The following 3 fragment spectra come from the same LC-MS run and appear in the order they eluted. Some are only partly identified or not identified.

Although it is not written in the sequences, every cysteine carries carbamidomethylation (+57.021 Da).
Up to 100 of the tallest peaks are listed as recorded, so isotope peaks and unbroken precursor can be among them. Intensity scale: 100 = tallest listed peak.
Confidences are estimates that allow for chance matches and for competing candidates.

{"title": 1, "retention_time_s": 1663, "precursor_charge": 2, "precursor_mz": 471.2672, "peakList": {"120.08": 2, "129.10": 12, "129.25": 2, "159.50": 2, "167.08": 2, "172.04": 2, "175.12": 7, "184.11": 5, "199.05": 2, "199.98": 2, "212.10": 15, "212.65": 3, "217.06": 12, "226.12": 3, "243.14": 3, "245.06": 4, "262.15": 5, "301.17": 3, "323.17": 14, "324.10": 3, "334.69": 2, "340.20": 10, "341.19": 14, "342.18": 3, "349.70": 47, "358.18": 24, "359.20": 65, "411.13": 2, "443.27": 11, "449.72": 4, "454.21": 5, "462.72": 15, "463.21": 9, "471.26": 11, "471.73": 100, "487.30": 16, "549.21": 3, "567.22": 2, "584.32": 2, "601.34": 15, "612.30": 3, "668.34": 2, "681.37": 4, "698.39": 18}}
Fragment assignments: y_1+ +R 175.12, y_2+ +S 262.15, y_3+ +P 359.20, b_2+ +KN 243.14, b_3+ +P 340.20, y_3-H2O+ 341.19, y_3-NH3+ 342.18, y_5-H2O+ 584.32, y_6-H2O+ 681.37, b_2-NH3+ 226.12, b_3-NH3+ 323.17, prec++ 471.26
Top candidate: KNPRSPSR 35%

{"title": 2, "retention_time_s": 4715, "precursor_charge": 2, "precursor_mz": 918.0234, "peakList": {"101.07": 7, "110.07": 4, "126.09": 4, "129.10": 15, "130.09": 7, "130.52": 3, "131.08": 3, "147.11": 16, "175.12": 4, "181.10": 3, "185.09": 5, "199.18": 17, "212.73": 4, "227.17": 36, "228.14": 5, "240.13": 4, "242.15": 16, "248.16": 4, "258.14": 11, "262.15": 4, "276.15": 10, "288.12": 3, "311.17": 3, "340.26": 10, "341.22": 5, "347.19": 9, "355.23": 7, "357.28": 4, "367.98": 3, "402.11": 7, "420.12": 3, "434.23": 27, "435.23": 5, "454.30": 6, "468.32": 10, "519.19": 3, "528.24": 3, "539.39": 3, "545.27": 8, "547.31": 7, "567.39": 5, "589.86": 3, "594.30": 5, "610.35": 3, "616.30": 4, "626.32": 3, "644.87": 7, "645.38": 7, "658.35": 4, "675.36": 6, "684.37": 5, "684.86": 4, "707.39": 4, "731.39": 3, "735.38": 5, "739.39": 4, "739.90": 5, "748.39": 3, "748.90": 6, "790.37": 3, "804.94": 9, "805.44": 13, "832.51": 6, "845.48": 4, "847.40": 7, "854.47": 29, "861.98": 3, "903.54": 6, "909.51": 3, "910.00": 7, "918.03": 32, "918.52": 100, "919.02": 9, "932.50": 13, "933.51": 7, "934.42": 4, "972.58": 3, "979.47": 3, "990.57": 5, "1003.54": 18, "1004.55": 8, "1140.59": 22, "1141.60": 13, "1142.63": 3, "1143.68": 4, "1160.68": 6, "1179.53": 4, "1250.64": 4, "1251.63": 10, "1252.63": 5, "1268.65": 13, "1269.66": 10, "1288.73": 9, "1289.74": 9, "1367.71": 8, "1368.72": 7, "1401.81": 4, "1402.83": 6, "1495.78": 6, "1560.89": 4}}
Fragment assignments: -
Top candidate: no confident match

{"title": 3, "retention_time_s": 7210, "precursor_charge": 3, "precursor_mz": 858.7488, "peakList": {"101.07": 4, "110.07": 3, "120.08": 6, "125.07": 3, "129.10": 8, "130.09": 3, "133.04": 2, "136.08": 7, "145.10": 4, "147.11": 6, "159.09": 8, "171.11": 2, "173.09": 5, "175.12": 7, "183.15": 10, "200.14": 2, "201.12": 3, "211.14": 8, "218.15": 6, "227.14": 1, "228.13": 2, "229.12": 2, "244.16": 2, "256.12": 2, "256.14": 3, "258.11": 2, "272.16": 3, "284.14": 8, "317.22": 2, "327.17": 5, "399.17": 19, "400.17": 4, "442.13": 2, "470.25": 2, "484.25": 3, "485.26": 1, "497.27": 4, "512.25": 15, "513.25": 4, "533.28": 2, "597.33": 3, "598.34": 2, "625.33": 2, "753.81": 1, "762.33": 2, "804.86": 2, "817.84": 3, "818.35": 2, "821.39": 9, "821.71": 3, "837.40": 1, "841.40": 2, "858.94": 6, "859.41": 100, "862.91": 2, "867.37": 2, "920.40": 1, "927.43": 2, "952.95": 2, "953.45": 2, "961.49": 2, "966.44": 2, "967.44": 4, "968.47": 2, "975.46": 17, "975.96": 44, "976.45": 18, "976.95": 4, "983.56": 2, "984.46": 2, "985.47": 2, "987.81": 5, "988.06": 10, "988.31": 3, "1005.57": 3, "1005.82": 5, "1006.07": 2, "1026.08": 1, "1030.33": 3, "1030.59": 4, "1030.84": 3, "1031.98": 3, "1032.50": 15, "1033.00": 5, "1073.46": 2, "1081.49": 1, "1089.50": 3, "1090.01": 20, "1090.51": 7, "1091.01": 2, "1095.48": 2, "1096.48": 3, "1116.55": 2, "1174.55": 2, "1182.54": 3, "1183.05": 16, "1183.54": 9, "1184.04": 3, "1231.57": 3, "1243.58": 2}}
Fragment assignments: -
Top candidate: no reliable match

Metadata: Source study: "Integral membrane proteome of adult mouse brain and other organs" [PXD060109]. The analysed material came from Mus musculus. The sample: genotype: wild type; material: heart; extract: integral membrane fraction (carbonate-extracted); time: adult. The proteins underwent trypsin digestion.